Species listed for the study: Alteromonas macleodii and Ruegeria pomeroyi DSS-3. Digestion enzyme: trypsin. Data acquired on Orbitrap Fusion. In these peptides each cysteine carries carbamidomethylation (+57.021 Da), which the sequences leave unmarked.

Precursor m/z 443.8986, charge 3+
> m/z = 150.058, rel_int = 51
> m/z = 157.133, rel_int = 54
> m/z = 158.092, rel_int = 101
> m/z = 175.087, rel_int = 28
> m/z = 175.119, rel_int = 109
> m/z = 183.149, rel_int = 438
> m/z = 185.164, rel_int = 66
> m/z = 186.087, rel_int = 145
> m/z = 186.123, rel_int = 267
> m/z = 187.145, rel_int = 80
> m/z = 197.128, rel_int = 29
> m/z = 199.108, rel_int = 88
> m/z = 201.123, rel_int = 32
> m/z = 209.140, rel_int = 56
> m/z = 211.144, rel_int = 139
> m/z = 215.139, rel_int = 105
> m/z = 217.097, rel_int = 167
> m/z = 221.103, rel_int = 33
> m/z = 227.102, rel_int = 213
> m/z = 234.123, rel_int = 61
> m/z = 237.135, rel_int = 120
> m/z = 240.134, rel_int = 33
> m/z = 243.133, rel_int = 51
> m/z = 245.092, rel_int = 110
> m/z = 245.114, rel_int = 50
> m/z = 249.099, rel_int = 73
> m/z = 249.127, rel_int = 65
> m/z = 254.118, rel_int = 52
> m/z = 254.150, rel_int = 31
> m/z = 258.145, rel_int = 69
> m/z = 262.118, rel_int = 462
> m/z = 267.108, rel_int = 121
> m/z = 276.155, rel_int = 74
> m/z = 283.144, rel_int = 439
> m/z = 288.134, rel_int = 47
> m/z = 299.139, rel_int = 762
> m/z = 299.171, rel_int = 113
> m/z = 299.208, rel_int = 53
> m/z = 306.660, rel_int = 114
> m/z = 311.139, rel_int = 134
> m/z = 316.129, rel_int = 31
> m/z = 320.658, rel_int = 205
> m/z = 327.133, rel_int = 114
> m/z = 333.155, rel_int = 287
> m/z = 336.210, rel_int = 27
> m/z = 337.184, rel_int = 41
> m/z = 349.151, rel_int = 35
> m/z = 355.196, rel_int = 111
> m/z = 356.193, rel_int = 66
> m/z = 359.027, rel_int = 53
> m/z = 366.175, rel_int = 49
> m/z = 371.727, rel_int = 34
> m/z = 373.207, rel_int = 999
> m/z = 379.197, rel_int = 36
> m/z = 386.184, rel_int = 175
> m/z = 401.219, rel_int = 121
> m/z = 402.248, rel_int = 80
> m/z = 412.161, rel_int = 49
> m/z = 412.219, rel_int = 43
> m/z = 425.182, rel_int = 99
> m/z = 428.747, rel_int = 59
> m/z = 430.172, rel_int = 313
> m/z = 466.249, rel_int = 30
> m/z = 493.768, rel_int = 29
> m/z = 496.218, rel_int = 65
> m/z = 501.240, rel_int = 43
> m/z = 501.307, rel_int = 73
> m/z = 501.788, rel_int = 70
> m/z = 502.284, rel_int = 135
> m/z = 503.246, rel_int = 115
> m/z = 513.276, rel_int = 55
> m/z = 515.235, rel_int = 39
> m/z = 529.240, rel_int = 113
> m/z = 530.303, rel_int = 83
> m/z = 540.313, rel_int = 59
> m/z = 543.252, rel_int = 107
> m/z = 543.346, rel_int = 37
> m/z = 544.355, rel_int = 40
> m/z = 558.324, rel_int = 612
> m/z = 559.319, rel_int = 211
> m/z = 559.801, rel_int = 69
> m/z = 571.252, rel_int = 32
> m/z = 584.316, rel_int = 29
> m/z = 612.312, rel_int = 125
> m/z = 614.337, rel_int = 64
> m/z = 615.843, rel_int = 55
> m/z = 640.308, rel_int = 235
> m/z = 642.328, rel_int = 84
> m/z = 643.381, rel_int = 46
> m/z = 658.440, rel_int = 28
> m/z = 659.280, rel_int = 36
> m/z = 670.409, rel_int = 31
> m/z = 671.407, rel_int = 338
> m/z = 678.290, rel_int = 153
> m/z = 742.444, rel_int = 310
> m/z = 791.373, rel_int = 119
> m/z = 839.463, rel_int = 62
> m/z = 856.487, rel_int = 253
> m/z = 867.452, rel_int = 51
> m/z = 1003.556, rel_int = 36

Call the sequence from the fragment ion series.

In neutral form, the 3+ precursor at m/z 443.8986 has a mass of 1328.674 Da.

Start at 19.018 (water plus a proton) and follow the y series from the C-terminus:
y2 276.155: +257.137 = perhaps E + K, or R + T (order unknown)
y3 373.207: +97.052 = P
y4 501.307: +128.100 = K
y5 558.324: +57.017 = G
y6 671.407: +113.083 = L/I
y7 742.444: +71.037 = A
y8 856.487: +114.043 = N
y9 1003.556: +147.069 = F
Intact peptide (MH+) less the final y ion: 326.13 = tentatively Y + Y

b ions in order from the N-terminus, measured from a proton (1.007):
b2 327.133: +326.126 = tentatively Y + Y
b ion 659.280: +332.147 = a gap of unknown composition

Together the steps give [gap 326.126]FNALGKP[gap 257.137], with each open stretch written as its mass. Any L could be I.

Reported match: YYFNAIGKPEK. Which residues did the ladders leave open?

326.126: YY, 326.127 by calculation
257.137: EK, 257.138 by calculation
Its calculated mass is 1328.676 Da, and the precursor gives 1328.674.

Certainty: high
Annotated peaks: 258.145 [y2-H2O+], 276.155 [y2+], 299.139 [a2+], 299.171 [internal NAI], 299.208 [internal IGK], 327.133 [b2+], 333.155 [internal FNA], 336.210 [y6++], 355.196 [y3-H2O+], 356.193 [internal NAIG], 371.727 [y7++], 373.207 [y3+], 412.219 [internal GKPE], 425.182 [internal YFN], 428.747 [y8++], 493.768 [y9-NH3++], 496.218 [internal YFNA], 501.307 [y4+], 502.284 [y9++], 540.313 [y5-H2O+], 558.324 [y5+], 659.280 [b5+], 671.407 [y6+], 742.444 [y7+], 839.463 [y8-NH3+], 856.487 [y8+], 1003.556 [y9+]